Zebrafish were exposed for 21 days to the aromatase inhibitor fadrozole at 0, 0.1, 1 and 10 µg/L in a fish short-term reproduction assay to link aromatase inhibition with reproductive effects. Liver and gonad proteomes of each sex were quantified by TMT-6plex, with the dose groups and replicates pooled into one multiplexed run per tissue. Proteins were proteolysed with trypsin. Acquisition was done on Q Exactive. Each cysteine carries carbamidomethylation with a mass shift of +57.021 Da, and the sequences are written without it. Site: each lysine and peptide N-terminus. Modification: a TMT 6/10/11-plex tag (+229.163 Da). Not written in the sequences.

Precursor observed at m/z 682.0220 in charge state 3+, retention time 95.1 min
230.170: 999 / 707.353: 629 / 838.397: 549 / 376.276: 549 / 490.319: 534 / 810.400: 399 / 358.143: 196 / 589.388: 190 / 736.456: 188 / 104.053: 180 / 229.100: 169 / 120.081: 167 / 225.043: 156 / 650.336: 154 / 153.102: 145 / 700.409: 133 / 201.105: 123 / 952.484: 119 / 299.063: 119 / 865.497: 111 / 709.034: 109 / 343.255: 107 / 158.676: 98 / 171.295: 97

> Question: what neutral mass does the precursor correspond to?
M = (m/z − 1.00728) × 3 = 2043.044 Da.

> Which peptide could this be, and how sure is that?
AFDSGMLPMEFVNK
Est. probability: 99%

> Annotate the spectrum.
M immonium = 104.053, F immonium = 120.081, int. PM-CO = 201.105, int. PM = 229.100, tag ion = 230.170, int. PME = 358.143, y1 = 376.276, y2 = 490.319, y3 = 589.388, b4 = 650.336, b5 = 707.353, y4 = 736.456, a6 = 810.400, b6 = 838.397, y5 = 865.497

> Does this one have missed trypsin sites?
No.

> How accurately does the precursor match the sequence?
The m/z should be 682.0264 in theory, so the error is -6.5 ppm.

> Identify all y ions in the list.
y1, y2, y3, y4 and y5.